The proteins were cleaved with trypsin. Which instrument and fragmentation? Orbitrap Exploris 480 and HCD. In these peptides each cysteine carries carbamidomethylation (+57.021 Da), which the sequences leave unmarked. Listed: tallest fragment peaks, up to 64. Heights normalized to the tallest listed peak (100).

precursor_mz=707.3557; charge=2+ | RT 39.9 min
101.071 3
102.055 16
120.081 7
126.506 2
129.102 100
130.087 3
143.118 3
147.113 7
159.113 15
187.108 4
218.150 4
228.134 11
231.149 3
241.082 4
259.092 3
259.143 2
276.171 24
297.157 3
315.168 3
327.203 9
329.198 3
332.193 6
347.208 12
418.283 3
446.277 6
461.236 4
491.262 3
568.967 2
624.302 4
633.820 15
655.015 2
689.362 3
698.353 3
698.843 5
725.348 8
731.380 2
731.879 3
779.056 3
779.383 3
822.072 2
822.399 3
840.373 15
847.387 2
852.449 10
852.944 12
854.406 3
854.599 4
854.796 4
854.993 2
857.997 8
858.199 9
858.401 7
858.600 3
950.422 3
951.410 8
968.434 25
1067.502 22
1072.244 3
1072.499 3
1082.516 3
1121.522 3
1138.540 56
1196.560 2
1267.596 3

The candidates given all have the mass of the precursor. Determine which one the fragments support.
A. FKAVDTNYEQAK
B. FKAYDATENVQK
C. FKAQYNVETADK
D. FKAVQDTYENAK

D
Count the b and y ions that match: 11 for A, 7 for B, 7 for C and 18 for D.

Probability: 99%
Explained peaks:
mz,ion
101.071,imm Q
102.055,imm E
120.081,imm F
129.102,y1-H2O
130.087,y1-NH3
147.113,y1
218.150,y2
228.134,int. VQ
259.143,b2-NH3
276.171,b2
315.168,y3-NH3
329.198,b3-H2O
332.193,y3
347.208,b3
418.283,a4
446.277,b4
461.236,y4
624.302,y5
633.820,y11²⁺
689.362,b6
698.353,parent-H2O²⁺
698.843,parent-NH3²⁺
725.348,y6
840.373,y7
950.422,y8-H2O
951.410,y8-NH3
968.434,y8
1067.502,y9
1082.516,b9
1138.540,y10
1196.560,b10
1267.596,b11